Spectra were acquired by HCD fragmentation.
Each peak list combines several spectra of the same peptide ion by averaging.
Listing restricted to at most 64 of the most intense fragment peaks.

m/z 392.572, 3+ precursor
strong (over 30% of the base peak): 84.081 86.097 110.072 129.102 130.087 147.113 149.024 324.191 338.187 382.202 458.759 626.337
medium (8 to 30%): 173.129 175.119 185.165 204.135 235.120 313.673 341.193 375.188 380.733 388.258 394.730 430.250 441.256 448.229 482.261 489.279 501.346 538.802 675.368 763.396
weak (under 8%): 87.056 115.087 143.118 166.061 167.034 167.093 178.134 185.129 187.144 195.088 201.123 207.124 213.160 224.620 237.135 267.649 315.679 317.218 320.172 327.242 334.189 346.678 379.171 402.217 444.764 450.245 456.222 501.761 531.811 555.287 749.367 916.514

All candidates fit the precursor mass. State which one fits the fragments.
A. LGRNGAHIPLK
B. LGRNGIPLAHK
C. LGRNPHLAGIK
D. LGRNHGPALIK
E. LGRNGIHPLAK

Candidate C, LGRNPHLAGIK. Matched b and y ions: 5 for A, 3 for B, 12 for C, 7 for D and 3 for E.

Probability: 99%
What each peak is: 84.081 is imm. K-NH3, 86.097 is imm. L/I, 87.056 is imm. N, 110.072 is imm. H, 129.102 is y1-H2O, 130.087 is y1-NH3, 143.118 is a2, 147.113 is y1, 317.218 is y3, 338.187 is b6 2+, 388.258 is y4, 394.730 is b7 2+, 430.250 is b8 2+, 441.256 is b4, 450.245 is b9-NH3 2+, 458.759 is b9 2+, 501.346 is y5, 531.811 is y10 2+, 675.368 is b6, 916.514 is b9